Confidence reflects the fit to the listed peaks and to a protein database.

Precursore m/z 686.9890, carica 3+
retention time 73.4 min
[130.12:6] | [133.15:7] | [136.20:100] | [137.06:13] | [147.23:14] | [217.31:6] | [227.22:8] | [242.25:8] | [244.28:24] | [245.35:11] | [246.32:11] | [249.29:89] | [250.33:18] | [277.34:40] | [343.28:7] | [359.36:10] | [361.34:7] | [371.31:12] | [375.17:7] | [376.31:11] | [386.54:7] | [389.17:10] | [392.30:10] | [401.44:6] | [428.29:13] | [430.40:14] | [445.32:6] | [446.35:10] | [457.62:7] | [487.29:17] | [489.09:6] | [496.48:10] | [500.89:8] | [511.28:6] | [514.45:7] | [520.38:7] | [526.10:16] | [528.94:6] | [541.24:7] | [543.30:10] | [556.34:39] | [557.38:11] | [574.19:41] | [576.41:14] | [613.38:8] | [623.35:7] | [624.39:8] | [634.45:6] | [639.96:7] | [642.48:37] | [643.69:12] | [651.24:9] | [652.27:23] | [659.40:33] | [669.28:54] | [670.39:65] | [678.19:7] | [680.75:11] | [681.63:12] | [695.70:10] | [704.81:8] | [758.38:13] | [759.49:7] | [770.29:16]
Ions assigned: 147.23 (y1+), 359.36 (y3+), 496.48 (y4+), 758.38 (y6+), 526.10 (y8++), 639.96 (y10++), 770.29 (y12++), 277.34 (b2+), 392.30 (b3+), 520.38 (b4+), 634.45 (b5-NH3+), 249.29 (a2+), 651.24 (b10++ or b5+), 136.20 (Imm-Y), 759.49 (y6+ 13C)
Candidate: YLDQMEDLYEDFHIVK at M+1
Conf.: probable, 90%
Modified residues: none
Molecular formula: C94H136N20O30S
Calculated mass: 2056.9452 Da
Share of listed intensity explained: 34%
Observed mass: 2057.945 Da (M+1 peak)

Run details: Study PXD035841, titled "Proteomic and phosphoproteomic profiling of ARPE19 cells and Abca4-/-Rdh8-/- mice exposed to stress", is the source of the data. Organisms in this study: Homo sapiens and Mus musculus. Sample details: genotype: Abca4-/-Rdh8-/- double knockout; material: retina. Proteins were subjected to digestion with trypsin. Instrument and fragmentation method: Orbitrap Fusion Lumos, HCD. Fragments were measured at unit resolution, so match them within 0.5 m/z.